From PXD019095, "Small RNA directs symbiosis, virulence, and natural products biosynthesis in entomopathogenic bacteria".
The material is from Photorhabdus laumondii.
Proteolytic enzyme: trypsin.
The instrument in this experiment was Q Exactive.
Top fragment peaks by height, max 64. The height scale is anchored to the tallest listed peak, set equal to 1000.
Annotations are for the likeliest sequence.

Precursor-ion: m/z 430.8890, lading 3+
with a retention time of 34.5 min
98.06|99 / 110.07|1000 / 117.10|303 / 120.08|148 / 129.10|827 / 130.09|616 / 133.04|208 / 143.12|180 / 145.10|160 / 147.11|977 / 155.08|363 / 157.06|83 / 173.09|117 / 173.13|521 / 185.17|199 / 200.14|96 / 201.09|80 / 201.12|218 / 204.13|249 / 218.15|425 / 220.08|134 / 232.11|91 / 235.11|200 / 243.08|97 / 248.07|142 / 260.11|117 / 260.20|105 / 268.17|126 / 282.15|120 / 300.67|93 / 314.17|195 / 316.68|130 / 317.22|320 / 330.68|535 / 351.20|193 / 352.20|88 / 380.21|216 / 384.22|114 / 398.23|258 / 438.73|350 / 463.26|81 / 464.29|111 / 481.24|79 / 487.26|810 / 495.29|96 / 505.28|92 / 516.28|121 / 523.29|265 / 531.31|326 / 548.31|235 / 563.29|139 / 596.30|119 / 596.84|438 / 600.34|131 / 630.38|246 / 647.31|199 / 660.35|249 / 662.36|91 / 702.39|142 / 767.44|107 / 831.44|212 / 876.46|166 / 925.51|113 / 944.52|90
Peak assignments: y1 147.11; y2 204.13; y3 351.20; y4 464.29; y6 702.39; y7 831.44; y8 944.52; y9^2 516.28; y10^2 596.30; b2 260.11; y1-H2O 129.10; y1-NH3 130.09; a2 232.11; int(THL) 352.20; int(LETH) 481.24; imm. H 110.07; imm. F 120.08; imm. C(cam) 133.04
Proposed peptide: VC(cam)SLETHLFGK
Conf.: 99%
Other contenders: n/a
PTMs: carbamidomethylation on C2
Elemental formula: C57H91N15O17S
Error: +1.1 ppm
Matched intensity: 36%
Backbone bonds with an ion: 9 of 10
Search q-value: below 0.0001
Taxon: Photorhabdus laumondii
Precursor neutral mass: 1289.645 Da